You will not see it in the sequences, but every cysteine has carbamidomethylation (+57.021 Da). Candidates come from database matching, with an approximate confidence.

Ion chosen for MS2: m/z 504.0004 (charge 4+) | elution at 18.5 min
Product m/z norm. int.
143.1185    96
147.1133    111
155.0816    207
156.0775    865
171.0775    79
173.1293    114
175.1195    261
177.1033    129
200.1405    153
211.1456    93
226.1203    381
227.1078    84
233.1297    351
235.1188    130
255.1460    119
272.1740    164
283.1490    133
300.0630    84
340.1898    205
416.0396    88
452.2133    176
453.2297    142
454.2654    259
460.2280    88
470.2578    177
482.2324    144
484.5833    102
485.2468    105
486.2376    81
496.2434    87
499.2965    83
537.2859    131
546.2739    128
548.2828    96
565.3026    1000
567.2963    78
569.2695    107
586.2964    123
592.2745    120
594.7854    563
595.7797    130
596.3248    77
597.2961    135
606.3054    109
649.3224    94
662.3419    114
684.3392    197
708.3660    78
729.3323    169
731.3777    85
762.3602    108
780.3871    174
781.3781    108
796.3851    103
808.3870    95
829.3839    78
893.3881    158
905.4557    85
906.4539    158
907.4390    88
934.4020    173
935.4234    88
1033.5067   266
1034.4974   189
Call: LPEPQPYPGAPHHSSYVH
Reliability: 99%
Molecular formula: C93H129N25O26
Precursor error: +9.1 ppm
Matched intensity: 46%
Bonds covered: 11 of 17
From protein: Collagen alpha-1(XVIII) chain (COL18A1, P39060)
Location: 1543-1560
Measured neutral mass: 2011.972 Da
Peptide ends: one end was not made by the enzyme
Order not fixed by the main ion series: L1-P2, P4-Q5, P8-G9, P11-H12, S14-Y16
Ions assigned: {"y1": 156.08, "b2": 211.15, "int PGA": 226.12, "y2": 255.15, "b3": 340.19, "y8²⁺": 482.23, "int PQPY": 486.24, "b5-NH3": 548.28, "b5": 565.30, "y5": 592.27, "y11²⁺": 594.79, "int PGAPHH": 597.30, "b6": 662.34, "y6": 729.33, "b7-NH3": 808.39, "y16-NH3²⁺": 893.39, "b8-NH3": 905.46, "b10-NH3": 1033.51, "y9": 1034.50}

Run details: The analysed material came from Homo sapiens. Recorded for this sample: material: kidney biopsy, formalin-fixed paraffin-embedded; clinical group: focal segmental glomerulosclerosis (children). The enzyme used for digestion was trypsin. Instrument: Q Exactive HF; fragmentation: HCD.